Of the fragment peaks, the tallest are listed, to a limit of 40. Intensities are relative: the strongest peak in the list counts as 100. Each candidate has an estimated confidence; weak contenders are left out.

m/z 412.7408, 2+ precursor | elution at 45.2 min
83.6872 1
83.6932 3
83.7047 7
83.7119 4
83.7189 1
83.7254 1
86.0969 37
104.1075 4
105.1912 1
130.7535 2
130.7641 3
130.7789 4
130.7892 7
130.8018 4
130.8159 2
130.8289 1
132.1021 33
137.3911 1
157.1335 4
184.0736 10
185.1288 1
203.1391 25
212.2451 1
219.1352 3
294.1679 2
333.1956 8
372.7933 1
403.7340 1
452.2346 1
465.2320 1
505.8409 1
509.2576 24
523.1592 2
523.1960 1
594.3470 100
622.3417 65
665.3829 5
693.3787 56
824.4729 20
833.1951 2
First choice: HRGTGIAL
Estimated confidence: 99%
PTMs: none | Monoisotopic mass: 823.4664 Da | Explained intensity: 82% | Cleavages seen: 5 of 7 | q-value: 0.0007 | From protein: Succinate dehydrogenase cytochrome b560 subunit, mitochondrial (SDHC, Q99643) | Taxon: Homo sapiens | Order not shown by the fragments: H1-R2, G3-T4
Matched peaks:
a6	594.3470
b6	622.3417
b7	693.3787
immonium L/I	86.0969
y1	132.1021
y2	203.1391
b5	509.2576
parent	824.4729
a7	665.3829
b2	294.1679
parent-H2O++	403.7340
b4	452.2346
y2-H2O	185.1288

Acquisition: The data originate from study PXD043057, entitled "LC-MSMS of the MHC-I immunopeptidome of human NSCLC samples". The sample was obtained from Homo sapiens. Sample conditions: material: lung tumor tissue; clinical group: non-small cell lung carcinoma; extract: MHC class I immunoprecipitation (W6/32), eluted peptides. The peptides were measured without protease digestion. MS instrument: orbitrap.